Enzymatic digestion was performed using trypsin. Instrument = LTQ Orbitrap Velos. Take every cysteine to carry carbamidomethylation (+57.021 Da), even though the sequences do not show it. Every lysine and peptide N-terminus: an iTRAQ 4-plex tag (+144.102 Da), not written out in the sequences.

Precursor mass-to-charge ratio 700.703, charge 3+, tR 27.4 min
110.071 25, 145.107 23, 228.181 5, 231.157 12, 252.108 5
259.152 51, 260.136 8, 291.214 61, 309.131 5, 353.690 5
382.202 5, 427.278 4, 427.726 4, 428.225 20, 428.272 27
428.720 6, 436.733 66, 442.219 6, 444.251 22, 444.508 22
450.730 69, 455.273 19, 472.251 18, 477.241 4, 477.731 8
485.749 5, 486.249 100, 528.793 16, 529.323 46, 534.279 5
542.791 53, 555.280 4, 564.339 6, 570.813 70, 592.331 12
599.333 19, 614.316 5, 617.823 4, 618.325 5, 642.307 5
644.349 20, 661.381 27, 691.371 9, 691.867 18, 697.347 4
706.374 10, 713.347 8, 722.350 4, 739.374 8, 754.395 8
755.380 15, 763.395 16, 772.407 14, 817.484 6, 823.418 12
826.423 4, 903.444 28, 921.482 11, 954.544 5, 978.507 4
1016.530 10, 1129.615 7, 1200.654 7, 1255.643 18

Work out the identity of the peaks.
486.249 [b8++] | 450.730 [b7++] | 291.214 [y1] | 542.791 [b9++] | 259.152 [b1] | 529.323 [y3] | 903.444 [y6] | 428.272 [y2] | 110.071 [immonium H] | 145.107 [intact tag] | 644.349 [y4] | 599.333 [b10++] | 455.273 [b3] | 763.395 [b6] | 755.380 [y5-NH3] | 772.407 [y5] | 823.418 [y13++] | 231.157 [a1] | 592.331 [b4] | 921.482 [y15++] | 1016.530 [y7] | 706.374 [b5] | 477.731 [b8-NH3++] | 754.395 [y5-H2O] | 1129.615 [y8] | 1200.654 [y9] | 564.339 [a4] | 442.219 [b7-NH3++] | 252.108 [int HN] | 642.307 [int PVHNGH] | 382.202 [b6++] | 353.690 [b5++] | 309.131 [int HNG] | 534.279 [b9-NH3++] | 427.278 [a3] | 477.241 [b8-H2O++]

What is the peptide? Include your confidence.
NPVHNGHALLMQDTHK (prob. 99%)

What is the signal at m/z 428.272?
m/z 428.272 corresponds to y2, i.e. the last 2 residues (HK), charge 1+.

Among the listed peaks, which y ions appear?
y1, y2, y3, y4, y5, y6, y7, y8, y9, y13 and y15.

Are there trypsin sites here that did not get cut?
It has none.